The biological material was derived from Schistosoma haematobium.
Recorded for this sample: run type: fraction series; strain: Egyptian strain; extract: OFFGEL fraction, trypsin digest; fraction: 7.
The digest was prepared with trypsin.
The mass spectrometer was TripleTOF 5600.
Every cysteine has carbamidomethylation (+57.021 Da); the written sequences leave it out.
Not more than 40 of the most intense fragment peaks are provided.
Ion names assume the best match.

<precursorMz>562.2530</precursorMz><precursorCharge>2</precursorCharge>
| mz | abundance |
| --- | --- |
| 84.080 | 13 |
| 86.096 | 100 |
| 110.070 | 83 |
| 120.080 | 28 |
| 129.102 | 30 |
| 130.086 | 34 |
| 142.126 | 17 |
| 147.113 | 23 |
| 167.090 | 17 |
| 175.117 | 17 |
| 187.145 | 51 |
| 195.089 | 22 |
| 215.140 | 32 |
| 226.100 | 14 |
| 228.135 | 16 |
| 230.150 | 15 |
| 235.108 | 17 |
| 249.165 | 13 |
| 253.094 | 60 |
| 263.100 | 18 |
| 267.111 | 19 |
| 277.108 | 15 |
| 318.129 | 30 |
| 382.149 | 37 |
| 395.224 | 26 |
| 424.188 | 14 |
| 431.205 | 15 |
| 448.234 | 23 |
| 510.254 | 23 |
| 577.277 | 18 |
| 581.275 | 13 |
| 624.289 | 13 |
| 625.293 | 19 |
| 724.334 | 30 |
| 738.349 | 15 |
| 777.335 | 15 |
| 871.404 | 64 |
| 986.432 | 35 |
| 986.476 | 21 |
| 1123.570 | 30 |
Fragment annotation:
ion	m/z
y1 +R	175.117
y3 +IC	448.234
y4 +E	577.277
y5 +F	724.334
y6 +F	871.404
y7 +D	986.432
b2 +HD	253.094
y2-NH3	318.129
y3-NH3	431.205
b3-H2O	382.149
int(DF)	263.100
immonium L/I	86.096
immonium H	110.070
immonium F	120.080
Suggested sequence: HDFFEICR - firm, 99%
Chemical formula: C50H70N14O14S
Precursor error: -0.2 ppm
Bond coverage: 6 of 7
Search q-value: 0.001
Protein: Uroporphyrinogen decarboxylase (MS3_03715, A0A095AMQ4)
Residues: 1520-1527
Precursor neutral mass: 1122.491 Da